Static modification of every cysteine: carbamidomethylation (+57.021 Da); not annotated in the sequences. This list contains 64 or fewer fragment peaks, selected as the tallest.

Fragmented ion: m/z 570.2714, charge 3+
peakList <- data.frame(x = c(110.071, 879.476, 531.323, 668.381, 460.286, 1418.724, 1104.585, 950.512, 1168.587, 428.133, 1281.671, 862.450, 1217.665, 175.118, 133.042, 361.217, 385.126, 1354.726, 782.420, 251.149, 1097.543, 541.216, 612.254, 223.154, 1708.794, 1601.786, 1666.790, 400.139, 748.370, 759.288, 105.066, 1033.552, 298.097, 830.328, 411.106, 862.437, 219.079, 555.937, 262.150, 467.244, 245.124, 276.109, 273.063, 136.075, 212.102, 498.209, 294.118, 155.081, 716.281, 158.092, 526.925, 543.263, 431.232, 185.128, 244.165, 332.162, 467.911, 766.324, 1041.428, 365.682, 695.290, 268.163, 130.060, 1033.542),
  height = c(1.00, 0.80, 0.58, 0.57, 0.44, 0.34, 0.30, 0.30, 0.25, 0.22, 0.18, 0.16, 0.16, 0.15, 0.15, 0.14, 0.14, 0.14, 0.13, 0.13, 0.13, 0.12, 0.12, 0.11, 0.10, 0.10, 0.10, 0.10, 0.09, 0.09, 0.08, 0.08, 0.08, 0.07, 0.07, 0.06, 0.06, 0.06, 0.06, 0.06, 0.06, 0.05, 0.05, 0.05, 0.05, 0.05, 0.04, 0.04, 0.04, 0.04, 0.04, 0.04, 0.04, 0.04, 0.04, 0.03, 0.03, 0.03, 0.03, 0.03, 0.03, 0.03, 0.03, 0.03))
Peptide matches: {"[Carbamyl]-SCHLAM[Oxidation]APNHAVVSR": "90%"}
Monoisotopic mass: 1707.7933 Da
Error: -0.6 ppm
Matched intensity: 86%
Bond coverage: 14 of 14
Protein match: Lactotransferrin (LTF, P02788)
Species: Homo sapiens
Measured neutral mass: 1707.792 Da
Order taken from the database: none
What each peak is:
  110.071 imm H
  133.042 imm C(cam)
  158.092 y1-NH3+
  175.118 y1+
  185.128 int LA
  212.102 int PN
  219.079 int AM[Oxidation]
  223.154 int HL-CO
  245.124 y2-NH3+
  251.149 int HL
  262.150 y2+
  273.063 b2-H2O+
  298.097 int CH
  332.162 int LAM[Oxidation]
  361.217 y3+
  400.139 a3+
  428.133 b3+
  431.232 y8-H2O++
  460.286 y4+
  467.244 y9-NH3++
  526.925 y14+++
  531.323 y5+
  541.216 b4+
  612.254 b5+
  668.381 y6+
  695.290 b6-CH4SO+
  759.288 b6+
  766.324 b7-CH4SO+
  782.420 y7+
  830.328 b7+
  862.450 y8-NH3+
  879.476 y8+
  950.512 y9+
  1033.552 y10-CH4SO+
  1041.428 b9+
  1097.543 y10+
  1104.585 y11-CH4SO+
  1168.587 y11+
  1217.665 y12-CH4SO+
  1281.671 y12+
  1354.726 y13-CH4SO+
  1418.724 y13+
  1708.794 precursor+

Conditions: The sample was obtained from Homo sapiens. Digest: trypsin. Measured on Q Exactive. Fragments with a clear isotope pattern were recalculated as singly charged ions.